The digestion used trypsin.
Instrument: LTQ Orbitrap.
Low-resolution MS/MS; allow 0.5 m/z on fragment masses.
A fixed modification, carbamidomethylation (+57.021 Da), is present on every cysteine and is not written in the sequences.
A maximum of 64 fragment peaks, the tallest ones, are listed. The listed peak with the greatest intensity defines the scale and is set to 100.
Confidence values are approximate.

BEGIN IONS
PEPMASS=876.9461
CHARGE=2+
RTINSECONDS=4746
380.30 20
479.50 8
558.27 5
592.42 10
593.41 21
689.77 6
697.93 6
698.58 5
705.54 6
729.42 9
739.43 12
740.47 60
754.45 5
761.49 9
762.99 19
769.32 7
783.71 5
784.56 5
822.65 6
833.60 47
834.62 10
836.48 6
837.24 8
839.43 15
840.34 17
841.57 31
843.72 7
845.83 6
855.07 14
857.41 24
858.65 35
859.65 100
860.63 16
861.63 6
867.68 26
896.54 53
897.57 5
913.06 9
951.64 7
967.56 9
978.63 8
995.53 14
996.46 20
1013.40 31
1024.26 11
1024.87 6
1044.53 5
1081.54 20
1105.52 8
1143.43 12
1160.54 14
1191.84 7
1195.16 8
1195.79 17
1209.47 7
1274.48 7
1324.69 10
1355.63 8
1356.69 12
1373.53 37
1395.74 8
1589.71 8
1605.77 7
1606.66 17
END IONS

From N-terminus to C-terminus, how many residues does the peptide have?
It has 17 residues.

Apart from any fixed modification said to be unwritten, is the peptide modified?
Yes, namely a heavy SILAC label on K17.

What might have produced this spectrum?
DIEAENGGAGVFNVNLK(+6.02)
Certainty: 99%

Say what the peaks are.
[(380.30, "y(3)"), (479.50, "y(4)"), (558.27, "b(5)"), (593.41, "y(5)"), (698.58, "y(14)++"), (729.42, "b(7)"), (740.47, "y(6)"), (762.99, "y(15)++"), (769.32, "b(8)-NH3"), (822.65, "y(7)-NH3"), (839.43, "y(7) or b(9)-H2O"), (840.34, "b(9)-NH3"), (857.41, "b(9)"), (896.54, "y(8)"), (897.57, "y(8) iso1"), (967.56, "y(9)"), (995.53, "b(11)-H2O"), (996.46, "b(11)-NH3"), (1013.40, "b(11)"), (1081.54, "y(11)"), (1143.43, "b(12)-NH3"), (1160.54, "b(12)"), (1195.79, "y(12)"), (1274.48, "b(13)"), (1324.69, "y(13)"), (1355.63, "b(14)-H2O"), (1356.69, "b(14)-NH3"), (1373.53, "b(14)"), (1395.74, "y(14)")]

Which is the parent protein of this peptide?
Nucleolar GTP-binding protein 1 (NOG1, Q02892), residues 401 to 417.